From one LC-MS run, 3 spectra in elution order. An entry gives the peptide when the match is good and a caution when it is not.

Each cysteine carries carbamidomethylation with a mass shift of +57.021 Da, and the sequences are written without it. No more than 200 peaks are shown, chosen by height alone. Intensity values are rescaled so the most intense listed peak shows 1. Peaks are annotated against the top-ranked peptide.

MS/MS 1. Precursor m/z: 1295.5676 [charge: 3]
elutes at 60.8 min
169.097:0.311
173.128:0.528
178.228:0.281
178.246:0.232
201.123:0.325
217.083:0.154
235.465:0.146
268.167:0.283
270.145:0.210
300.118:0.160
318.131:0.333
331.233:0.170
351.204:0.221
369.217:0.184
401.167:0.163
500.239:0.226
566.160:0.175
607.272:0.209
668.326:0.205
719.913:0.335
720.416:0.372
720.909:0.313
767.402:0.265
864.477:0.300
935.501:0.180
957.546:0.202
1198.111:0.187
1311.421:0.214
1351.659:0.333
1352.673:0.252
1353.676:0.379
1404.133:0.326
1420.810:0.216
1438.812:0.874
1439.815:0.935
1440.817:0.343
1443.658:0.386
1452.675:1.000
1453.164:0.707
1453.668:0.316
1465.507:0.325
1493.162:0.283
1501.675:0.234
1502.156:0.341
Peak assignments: 767.402 is y6; 864.477 is y7 +P; 935.501 is y8 +A; 1438.812 is y13; 719.913 is y13++; 201.123 is b2 +TV; 1420.810 is y13-H2O; 1404.133 is y25-H2O++; 1501.675 is y27-NH3++; 270.145 is b3-H2O; 500.239 is b5-H3PO4; 668.326 is b7-H3PO4; 173.128 is a2; 268.167 is int. PAV; 720.416 is y13++ isotope; 1439.815 is y13 isotope; 1440.817 is y13 2nd isotope
Putative IDs:
1. TVSET[Phospho]PAVPPVSEDEDDDDDAT[Phospho]PPPVIAPRPEHTK as its M+1 isotope	15%
2. TVS[Phospho]ETPAVPPVSEDEDDDDDAT[Phospho]PPPVIAPRPEHTK as its M+1 isotope	15%
3. TVSET[Phospho]PAVPPVS[Phospho]EDEDDDDDATPPPVIAPRPEHTK as its M+1 isotope	10%
4. TVS[Phospho]ETPAVPPVS[Phospho]EDEDDDDDATPPPVIAPRPEHTK as its M+1 isotope	10%
5. something unlisted	50%
The site of the modification is ambiguous.

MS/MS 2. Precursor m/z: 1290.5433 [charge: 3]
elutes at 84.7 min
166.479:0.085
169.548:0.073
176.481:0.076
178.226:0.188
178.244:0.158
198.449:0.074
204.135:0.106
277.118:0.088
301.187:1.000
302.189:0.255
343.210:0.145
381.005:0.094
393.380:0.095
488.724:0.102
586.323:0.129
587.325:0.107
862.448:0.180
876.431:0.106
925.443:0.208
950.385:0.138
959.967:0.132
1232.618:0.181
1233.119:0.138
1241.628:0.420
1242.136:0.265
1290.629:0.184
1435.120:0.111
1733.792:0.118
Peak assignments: 343.210 is y3 +PAR; 862.448 is y8; 876.431 is y18++
Putative IDs:
1. DSLDDLFPNEDEQS[Phospho]PAPS[Phospho]PGGGDVAAQHGGYEIPAR as its M+1 isotope	40%
2. DS[Phospho]LDDLFPNEDEQSPAPS[Phospho]PGGGDVAAQHGGYEIPAR as its M+1 isotope	10%
3. DS[Phospho]LDDLFPNEDEQS[Phospho]PAPSPGGGDVAAQHGGYEIPAR as its M+1 isotope	10%
4. something unlisted	40%
The site of the modification is ambiguous.

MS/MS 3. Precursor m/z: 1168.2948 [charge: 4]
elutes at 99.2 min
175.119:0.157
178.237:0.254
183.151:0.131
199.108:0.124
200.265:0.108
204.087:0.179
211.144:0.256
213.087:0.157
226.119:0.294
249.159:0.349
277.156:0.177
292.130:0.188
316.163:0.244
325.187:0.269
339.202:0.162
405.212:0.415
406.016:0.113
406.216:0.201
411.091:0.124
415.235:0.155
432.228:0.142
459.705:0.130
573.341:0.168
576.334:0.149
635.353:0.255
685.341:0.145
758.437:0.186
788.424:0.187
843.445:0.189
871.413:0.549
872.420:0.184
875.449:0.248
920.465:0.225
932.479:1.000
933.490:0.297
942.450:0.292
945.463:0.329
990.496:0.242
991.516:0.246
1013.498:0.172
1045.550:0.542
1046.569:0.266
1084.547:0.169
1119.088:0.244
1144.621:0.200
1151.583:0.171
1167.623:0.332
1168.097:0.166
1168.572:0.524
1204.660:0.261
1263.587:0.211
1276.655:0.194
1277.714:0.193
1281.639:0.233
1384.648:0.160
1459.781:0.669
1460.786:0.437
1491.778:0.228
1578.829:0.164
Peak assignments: 175.119 is y1 +R; 573.341 is y5; 788.424 is y7 +NT; 875.449 is y8 +S; 932.479 is y9 +G; 1045.550 is y10 +I; 1144.621 is y11 +V; 1459.781 is y14 +PFA; 1276.655 is y23++; 277.156 is b2 +IY; 405.212 is b3 +Q; 990.496 is y18-NH3++; 249.159 is a2; 316.163 is int. PFA; 415.235 is int. PFAV; 406.216 is b3 isotope; 933.490 is y9 isotope; 1460.786 is y14 isotope
Putative IDs:
1. IYQFPDCDSDEDEDFKLQDQALKES[Phospho]IPFAVIGSNTVVEAR as its M+1 isotope	45%
2. IYQFPDCDS[Phospho]DEDEDFKLQDQALKESIPFAVIGSNTVVEAR as its M+1 isotope	45%
The site of the modification is ambiguous.

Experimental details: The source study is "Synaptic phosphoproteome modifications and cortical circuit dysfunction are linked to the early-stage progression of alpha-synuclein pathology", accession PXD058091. The specimen is from Mus musculus. The peptides result from digestion with trypsin. The spectra come from Orbitrap Fusion Lumos, and fragmentation was by HCD.